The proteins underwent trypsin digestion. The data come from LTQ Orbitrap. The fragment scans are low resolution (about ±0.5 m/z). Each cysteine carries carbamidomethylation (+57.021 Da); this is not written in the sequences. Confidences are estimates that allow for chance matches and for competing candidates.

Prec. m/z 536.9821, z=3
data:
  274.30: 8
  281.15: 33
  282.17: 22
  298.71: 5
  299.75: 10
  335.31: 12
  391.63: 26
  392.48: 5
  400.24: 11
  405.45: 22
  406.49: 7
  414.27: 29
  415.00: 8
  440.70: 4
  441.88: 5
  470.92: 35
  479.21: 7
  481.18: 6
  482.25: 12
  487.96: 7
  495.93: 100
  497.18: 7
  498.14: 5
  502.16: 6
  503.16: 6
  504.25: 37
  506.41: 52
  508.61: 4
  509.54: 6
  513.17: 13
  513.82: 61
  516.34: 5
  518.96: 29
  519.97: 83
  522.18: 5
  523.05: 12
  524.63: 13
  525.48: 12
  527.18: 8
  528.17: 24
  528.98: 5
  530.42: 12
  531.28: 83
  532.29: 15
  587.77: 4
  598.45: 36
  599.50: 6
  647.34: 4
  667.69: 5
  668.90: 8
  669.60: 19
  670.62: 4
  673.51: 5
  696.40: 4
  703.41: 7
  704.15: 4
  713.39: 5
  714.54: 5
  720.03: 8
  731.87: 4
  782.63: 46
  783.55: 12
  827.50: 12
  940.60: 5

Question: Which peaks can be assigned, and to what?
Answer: 299.75 (y6^2+) | 335.31 (y7^2+) | 400.24 (b4) | 405.45 (b8-H2O^2+) | 414.27 (b8^2+) | 470.92 (b9^2+) | 482.25 (b5-NH3) | 506.41 (b10^2+) | 531.28 (precursor-H2O^3+) | 598.45 (y6) | 599.50 (y6 iso1) | 669.60 (y7) | 670.62 (y7 iso1) | 696.40 (b7-H2O) | 720.03 (y14^2+) | 782.63 (y8) | 783.55 (y8 iso1) | 827.50 (b8) | 940.60 (b9)

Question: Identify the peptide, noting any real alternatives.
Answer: AVDNVNTIIAPALIGK
Confidence: 0.90

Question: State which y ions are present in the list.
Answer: y6, y7, y8 and y14.

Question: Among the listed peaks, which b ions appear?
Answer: b4, b8, b9 and b10.

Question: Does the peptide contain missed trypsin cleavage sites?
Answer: Zero.

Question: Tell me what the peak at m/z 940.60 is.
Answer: The ion at m/z 940.60 is b9, corresponding to the first 9 residues (AVDNVNTII), charge 1+.